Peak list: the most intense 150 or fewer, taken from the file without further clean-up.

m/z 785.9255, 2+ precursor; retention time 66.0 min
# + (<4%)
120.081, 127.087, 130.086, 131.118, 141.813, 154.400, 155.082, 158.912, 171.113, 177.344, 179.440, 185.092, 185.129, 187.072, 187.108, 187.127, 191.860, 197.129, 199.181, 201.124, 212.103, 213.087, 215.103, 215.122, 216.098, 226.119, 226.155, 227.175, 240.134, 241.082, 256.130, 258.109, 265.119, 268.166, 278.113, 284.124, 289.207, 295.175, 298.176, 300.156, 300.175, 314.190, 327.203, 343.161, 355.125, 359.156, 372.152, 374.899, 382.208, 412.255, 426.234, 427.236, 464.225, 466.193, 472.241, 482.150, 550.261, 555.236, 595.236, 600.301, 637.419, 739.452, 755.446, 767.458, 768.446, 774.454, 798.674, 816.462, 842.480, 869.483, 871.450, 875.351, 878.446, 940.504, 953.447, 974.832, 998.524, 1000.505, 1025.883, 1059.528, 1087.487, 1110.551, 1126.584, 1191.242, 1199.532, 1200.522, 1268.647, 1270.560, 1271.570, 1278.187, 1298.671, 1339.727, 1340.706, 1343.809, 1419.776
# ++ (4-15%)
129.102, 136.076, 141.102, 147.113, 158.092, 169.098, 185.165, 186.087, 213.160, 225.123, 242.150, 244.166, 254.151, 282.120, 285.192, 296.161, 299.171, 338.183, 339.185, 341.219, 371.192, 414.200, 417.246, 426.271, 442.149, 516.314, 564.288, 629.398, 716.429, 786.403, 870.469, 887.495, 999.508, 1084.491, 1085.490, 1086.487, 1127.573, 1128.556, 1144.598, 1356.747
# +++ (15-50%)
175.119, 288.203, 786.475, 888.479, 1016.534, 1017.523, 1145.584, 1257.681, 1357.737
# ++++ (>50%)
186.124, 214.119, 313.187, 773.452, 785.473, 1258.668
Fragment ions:
158.092 → y(1)-NH3
175.119 → y(1)
185.165 → internal-VI-CO
186.124 → a(2)
187.127 → a(2) 13C
201.124 → internal-SL
213.160 → internal-VI
214.119 → b(2)
215.122 → b(2) 13C
242.150 → internal-IQ
258.109 → internal-QE
285.192 → a(3)
288.203 → y(2)
289.207 → y(2) 13C
295.175 → b(3)-H2O
296.161 → b(3)-NH3
313.187 → b(3)
314.190 → b(3) 13C
341.219 → internal-VIQ
371.192 → internal-IQE
417.246 → y(3)
426.271 → b(4)
516.314 → y(4)
564.288 → y(10)-H2O^2+
629.398 → y(5)
716.429 → y(6)
755.446 → y(7)-H2O
773.452 → y(7)
774.454 → y(7) 13C
870.469 → y(8)-H2O
871.450 → y(8)-NH3
888.479 → y(8)
999.508 → y(9)-H2O
1000.505 → y(9)-H2O 13C
1017.523 → y(9)
1127.573 → y(10)-H2O
1128.556 → y(10)-NH3
1145.584 → y(10)
1258.668 → y(11)
1339.727 → y(12)-H2O
1340.706 → y(12)-NH3
1357.737 → y(12)
Ranking:
1. NVVIQEN[Deamidated]GSLVEIR [98%]
Calculated mass: 1569.8362 Da
Error: +0.1 ppm
Bonds covered: 12 of 13
Protein: Large ribosomal subunit protein uL6 (RPL9, P32969)
Taxon: Homo sapiens
Neutral mass: 1569.836 Da
Residues the ladder does not order: N1-V2

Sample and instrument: The sample was obtained from Homo sapiens. Recorded for this sample: clinical group: histologically normal; time: fetal; material: liver; extract: basic reversed-phase peptide fractionation; method: basic reversed-phase fractionation, LTQ Orbitrap Elite; fraction: 03. Frag. method: HCD.